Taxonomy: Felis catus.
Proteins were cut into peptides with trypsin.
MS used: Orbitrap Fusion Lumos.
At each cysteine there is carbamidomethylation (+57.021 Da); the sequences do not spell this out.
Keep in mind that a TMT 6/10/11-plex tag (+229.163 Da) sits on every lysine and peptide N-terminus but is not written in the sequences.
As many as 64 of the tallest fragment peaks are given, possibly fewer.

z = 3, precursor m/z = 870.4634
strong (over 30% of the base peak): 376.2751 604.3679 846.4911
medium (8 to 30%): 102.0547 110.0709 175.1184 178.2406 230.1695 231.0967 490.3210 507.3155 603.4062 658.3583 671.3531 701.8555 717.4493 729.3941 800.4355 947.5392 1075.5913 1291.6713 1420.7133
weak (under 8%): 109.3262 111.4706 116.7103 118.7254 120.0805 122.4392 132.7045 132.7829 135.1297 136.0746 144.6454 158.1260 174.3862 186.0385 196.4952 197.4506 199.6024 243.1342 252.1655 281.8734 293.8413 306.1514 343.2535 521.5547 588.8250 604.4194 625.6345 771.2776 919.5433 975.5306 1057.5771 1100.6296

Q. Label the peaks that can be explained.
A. 102.0547 immonium E | 120.0805 immonium F | 230.1695 intact tag | 231.0967 int ET | 243.1342 int EI | 343.2535 b1+ | 376.2751 y1+ | 490.3210 b2+ | 507.3155 y2+ | 603.4062 b3+ | 604.3679 y3+ | 717.4493 b4+ | 846.4911 b5+ | 919.5433 a6+ | 947.5392 b6+ | 975.5306 y6+ | 1057.5771 b7-H2O+ | 1075.5913 b7+ | 1291.6713 b9+ | 1420.7133 b10+

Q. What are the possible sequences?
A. LFLNETQTDEITEEIPMK
Match confidence: confident, 99%

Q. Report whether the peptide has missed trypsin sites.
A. Zero missed sites.

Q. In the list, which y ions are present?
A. y1, y2, y3 and y6.